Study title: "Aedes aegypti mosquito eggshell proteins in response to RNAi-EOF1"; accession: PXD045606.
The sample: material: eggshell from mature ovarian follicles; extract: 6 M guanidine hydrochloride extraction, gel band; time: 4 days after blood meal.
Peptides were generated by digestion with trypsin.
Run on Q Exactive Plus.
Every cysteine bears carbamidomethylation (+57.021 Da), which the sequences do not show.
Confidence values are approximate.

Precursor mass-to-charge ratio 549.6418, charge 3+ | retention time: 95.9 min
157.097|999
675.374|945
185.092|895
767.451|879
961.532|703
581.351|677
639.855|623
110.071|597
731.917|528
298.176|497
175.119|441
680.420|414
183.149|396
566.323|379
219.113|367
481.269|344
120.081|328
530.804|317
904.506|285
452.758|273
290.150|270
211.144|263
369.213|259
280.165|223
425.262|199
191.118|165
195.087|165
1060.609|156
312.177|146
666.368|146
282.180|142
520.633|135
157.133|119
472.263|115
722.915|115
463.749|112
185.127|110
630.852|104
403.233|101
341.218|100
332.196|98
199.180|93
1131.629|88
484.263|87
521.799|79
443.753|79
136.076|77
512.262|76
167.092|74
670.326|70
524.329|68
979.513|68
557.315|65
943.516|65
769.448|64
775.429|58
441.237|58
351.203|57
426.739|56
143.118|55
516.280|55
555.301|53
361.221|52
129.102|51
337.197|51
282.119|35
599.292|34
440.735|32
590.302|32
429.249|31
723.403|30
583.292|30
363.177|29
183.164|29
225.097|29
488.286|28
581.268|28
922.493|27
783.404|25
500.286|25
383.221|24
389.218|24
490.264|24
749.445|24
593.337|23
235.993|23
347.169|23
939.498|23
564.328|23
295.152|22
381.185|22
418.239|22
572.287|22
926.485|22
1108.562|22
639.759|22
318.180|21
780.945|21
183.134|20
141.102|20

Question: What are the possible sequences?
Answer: SPLAFAVGHSVGVLHR (0.99)

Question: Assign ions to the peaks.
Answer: 175.119 y1 +R | 312.177 y2 +H | 425.262 y3 +L | 524.329 y4 +V | 581.351 y5 +G | 680.420 y6 +V | 767.451 y7 +S | 904.506 y8 +H | 452.758 y8^2 | 961.532 y9 +G | 481.269 y9^2 | 1060.609 y10 +V | 530.804 y10^2 | 1131.629 y11 +A | 566.323 y11^2 | 639.855 y12^2 +F | 675.374 y13^2 +A | 731.917 y14^2 +L | 520.633 y15^3 +P | 185.092 b2 +SP | 298.176 b3 +L | 369.213 b4 +A | 516.280 b5 +F | 440.735 b9^2 | 295.152 y2-NH3 | 564.328 y5-NH3 | 332.196 y6-NH3^2 | 749.445 y7-H2O | 443.753 y8-H2O^2 | 943.516 y9-H2O | 472.263 y9-H2O^2 | 521.799 y10-H2O^2 | 557.315 y11-H2O^2 | 630.852 y12-H2O^2 | 666.368 y13-H2O^2 | 722.915 y14-H2O^2 | 723.403 y14-NH3^2 | 280.165 b3-H2O | 351.203 b4-H2O | 157.097 a2 | 341.218 a4 | 488.286 a5 | 157.133 internal LA-CO | 167.092 internal GH-CO | 183.149 internal PL-CO | 185.127 internal LA | 191.118 internal AF-CO | 195.087 internal GH | 211.144 internal PL | 219.113 internal AF | 225.097 internal HS | 282.119 internal GHS | 282.180 internal PLA | 290.150 internal AFA | 318.180 internal FAV | 381.185 internal VGHS | 389.218 internal AFAV | 403.233 internal LAFA | 429.249 internal PLAF | 500.286 internal PLAFA | 110.071 imm(H) | 120.081 imm(F)